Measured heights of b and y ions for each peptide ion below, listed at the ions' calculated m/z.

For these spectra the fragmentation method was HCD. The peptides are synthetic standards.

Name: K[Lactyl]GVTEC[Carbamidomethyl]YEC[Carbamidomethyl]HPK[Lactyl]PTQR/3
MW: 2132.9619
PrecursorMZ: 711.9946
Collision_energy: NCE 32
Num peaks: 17
175.119 526 y1
258.145 708 b2
303.178 122 y2
357.213 999 b3
399.727 70 y6++
458.261 70 b4
468.257 71 y7++
501.278 631 y4
587.304 51 b5
701.394 57 y5
798.447 865 y6
838.861 34 y12++
910.398 62 b7
916.403 29 b14++
935.506 78 y7
967.430 26 y15++
1676.716 33 y12

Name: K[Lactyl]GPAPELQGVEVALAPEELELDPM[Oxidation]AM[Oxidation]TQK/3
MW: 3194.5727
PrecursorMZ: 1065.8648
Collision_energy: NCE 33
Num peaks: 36
147.113 109 y1
258.145 140 b2
275.171 48 y2
355.198 99 b3
376.219 108 y3
419.694 72 y7++
426.235 396 b4
447.240 59 b8++
475.751 251 b9++
523.254 97 y4
525.285 269 b10++
589.806 313 b11++
594.292 167 y5
598.270 286 y10++
639.340 241 b12++
652.330 163 b6
674.859 115 b13++
765.414 220 b7
815.446 167 b16++
832.381 77 y14++
838.380 999 y7
893.473 375 b8
950.494 315 b9
953.407 416 y8
1049.563 308 b10
1066.491 336 y9
1178.605 732 b11
1179.607 324 b22++
1195.533 161 y10
1277.674 215 b12
1308.617 103 y11
1348.711 361 b13
1437.660 53 y12
1461.795 125 b14
1532.832 242 b15
1663.755 180 y14

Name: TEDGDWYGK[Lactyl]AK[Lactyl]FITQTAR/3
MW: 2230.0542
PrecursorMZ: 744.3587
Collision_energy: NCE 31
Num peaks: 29
174.106 10 y3++
175.119 774 y1
231.098 298 b2
246.156 85 y2
346.124 65 b3
347.204 243 y3
403.146 7 b4
475.262 213 y4
518.173 93 b5
518.793 32 y8++
562.730 11 b9++
576.310 859 y5
654.370 23 y10++
682.880 33 y11++
689.394 563 y6
698.307 11 b11++
704.252 73 b6
836.462 999 y7
857.452 14 y13++
867.316 58 b7
924.337 56 b8
1036.579 380 y8
1065.510 65 y17++
1107.616 296 y9
1124.453 10 b9
1195.490 26 b10
1307.732 22 y10
1364.753 32 y11
1527.817 15 y12

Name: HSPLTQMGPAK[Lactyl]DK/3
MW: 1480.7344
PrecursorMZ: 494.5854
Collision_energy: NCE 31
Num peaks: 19
147.113 999 y1
225.098 250 b2
262.140 160 y2
268.645 84 b5++
315.676 367 y5++
322.151 25 b3
344.187 222 y6++
398.195 84 b7++
435.235 297 b4
462.256 71 y3
533.293 154 y4
536.283 161 b5
630.346 416 y5
664.341 361 b6
687.367 494 y6
795.382 48 b7
818.408 254 y7
852.403 39 b8
946.466 26 y8

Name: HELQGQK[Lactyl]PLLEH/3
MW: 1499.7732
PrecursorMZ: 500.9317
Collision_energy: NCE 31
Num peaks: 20
156.077 864 y1
254.629 24 b4++
267.109 500 b2
283.140 107 b5++
285.119 392 y2
304.674 214 y5++
380.193 293 b3
398.203 275 y3
404.732 41 y6++
447.227 128 b7++
468.761 41 y7++
495.754 32 b8++
508.251 199 b4
511.287 210 y4
561.301 79 y9++
565.273 121 b5
608.340 999 y5
693.331 459 b6
808.456 94 y6
893.448 7 b7

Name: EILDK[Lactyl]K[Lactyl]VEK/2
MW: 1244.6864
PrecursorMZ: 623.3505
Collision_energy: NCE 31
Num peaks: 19
147.113 379 y1
243.134 525 b2
276.155 241 y2
356.218 21 b3
375.224 243 y3
388.232 72 y5++
445.745 79 y6++
471.245 27 b4
502.287 297 y7++
558.829 16 y8++
575.340 420 y4
671.361 24 b5
775.456 500 y5
871.477 11 b6
890.483 999 y6
970.546 10 b7
1003.567 982 y7
1099.588 1 b8
1116.651 12 y8